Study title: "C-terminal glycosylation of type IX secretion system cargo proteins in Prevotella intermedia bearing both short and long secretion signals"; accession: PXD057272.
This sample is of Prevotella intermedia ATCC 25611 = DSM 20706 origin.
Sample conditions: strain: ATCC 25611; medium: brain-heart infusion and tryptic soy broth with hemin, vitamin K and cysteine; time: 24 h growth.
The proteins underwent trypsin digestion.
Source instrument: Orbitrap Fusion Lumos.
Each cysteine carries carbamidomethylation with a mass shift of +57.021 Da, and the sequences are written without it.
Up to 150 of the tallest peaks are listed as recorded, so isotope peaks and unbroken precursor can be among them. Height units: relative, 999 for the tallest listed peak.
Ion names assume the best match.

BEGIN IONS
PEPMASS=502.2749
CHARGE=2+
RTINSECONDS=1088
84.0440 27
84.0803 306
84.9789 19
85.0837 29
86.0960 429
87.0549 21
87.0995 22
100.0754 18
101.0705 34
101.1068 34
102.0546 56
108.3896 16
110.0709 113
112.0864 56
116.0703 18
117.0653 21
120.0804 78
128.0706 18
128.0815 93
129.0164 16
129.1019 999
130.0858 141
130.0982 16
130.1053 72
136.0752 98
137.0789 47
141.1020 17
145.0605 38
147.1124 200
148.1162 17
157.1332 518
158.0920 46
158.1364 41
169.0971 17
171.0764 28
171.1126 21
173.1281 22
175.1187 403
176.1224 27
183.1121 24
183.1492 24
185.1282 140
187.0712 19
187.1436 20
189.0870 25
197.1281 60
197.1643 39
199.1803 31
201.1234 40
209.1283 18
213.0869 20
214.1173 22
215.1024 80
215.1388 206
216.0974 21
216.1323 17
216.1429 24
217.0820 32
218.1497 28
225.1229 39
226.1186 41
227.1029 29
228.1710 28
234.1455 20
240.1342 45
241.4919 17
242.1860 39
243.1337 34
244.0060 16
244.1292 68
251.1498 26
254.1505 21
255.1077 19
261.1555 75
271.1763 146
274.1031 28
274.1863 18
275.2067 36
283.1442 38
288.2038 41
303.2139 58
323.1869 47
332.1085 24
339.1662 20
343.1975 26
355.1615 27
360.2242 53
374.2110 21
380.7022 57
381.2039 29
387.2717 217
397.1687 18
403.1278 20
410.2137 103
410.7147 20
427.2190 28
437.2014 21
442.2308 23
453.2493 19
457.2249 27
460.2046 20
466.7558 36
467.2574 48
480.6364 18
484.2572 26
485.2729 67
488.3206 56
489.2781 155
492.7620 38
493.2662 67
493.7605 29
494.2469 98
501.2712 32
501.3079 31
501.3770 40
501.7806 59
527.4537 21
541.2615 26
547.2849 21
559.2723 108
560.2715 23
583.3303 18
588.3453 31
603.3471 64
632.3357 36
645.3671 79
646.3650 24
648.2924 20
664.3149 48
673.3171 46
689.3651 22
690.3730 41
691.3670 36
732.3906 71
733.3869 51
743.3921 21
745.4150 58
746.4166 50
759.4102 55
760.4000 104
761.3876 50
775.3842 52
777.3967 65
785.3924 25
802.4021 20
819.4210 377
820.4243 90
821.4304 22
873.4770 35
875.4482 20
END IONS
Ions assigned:
- 84.0440: immonium E-H2O
- 84.0803: immonium K-NH3
- 85.0837: immonium K-NH3 isotope
- 86.0960: immonium L/I
- 87.0549: immonium N
- 87.0995: immonium L/I isotope
- 101.1068: immonium K
- 102.0546: immonium E
- 129.1019: y1-H2O+
- 130.0858: y1-NH3+
- 130.1053: y1-H2O+ isotope
- 147.1124: y1+
- 148.1162: y1+ isotope
- 157.1332: a2+
- 158.1364: a2+ isotope
- 185.1282: b2+
- 244.1292: y2-NH3+
- 254.1505: b3-H2O+
- 261.1555: y2+
- 332.1085: int. SED
- 343.1975: y3-NH3+
- 360.2242: y3+
- 410.2137: y7++
- 410.7147: y7++ isotope
- 460.2046: int. SEDK
- 466.7558: y8++
- 488.3206: y4+
- 493.2662: p-H2O++
- 603.3471: y5+
- 732.3906: y6+
- 743.3921: b7+
- 819.4210: y7+
- 820.4243: y7+ isotope
- 821.4304: y7+ 2nd isotope
Call: ALSEDKVNK
Match probability: 0.99
Modified residues: none
Intensity explained: 45%
Bond coverage: 8 of 8
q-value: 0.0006
Taxon: Prevotella intermedia
Precursor neutral mass: 1002.535 Da
Residues the ladder does not order: none
Likely co-fragmented peptide: ELNGVGEKR/2 at m/z 501.27, with y1+ 175.1187, b2+ 243.1337, y2+ 303.2139, y4+ 489.2781, y5+ 588.3453, y6+ 645.3671, y7+ 759.4102